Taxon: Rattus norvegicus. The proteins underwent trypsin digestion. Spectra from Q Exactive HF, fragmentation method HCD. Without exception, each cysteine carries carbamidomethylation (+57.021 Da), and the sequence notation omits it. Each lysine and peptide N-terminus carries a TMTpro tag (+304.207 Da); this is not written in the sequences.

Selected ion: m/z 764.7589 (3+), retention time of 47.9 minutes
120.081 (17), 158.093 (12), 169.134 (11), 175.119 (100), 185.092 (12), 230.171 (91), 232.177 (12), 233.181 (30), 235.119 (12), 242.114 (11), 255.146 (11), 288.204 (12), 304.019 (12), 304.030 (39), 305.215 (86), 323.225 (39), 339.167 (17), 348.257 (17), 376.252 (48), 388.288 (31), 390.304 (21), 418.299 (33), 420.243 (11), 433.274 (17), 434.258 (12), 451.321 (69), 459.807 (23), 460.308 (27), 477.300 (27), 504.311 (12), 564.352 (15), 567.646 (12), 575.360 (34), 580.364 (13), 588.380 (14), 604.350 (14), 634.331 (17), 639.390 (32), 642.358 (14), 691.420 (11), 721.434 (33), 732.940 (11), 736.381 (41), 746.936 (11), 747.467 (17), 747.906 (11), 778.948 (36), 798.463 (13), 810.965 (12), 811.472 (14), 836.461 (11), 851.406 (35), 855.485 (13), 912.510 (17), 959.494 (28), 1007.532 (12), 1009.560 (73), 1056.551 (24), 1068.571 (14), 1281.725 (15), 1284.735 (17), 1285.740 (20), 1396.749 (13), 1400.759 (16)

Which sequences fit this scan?
ASGTN[Deamidated]DKPGGPHYILR (confidence 0.98)

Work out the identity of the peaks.
y(1)	175.12
y(2)	288.20
y(4)	564.35
y(6)	798.46
y(7)	855.49
y(8)	912.51
y(9)	1009.56
y(10)++	721.43
y(11)++	778.95
y(12)++	836.46
b(1)	376.25
b(5)	736.38
b(6)	851.41
b(7)++	642.36
b(10)++	747.91
y(1)-NH3	158.09
a(1)	348.26
intact tag	305.22

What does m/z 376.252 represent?
m/z 376.252 = b(1); the first residue (A), charge 1+.

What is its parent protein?
Multifunctional fusion protein (Aldh4a1, B4F768), residues 534 to 549.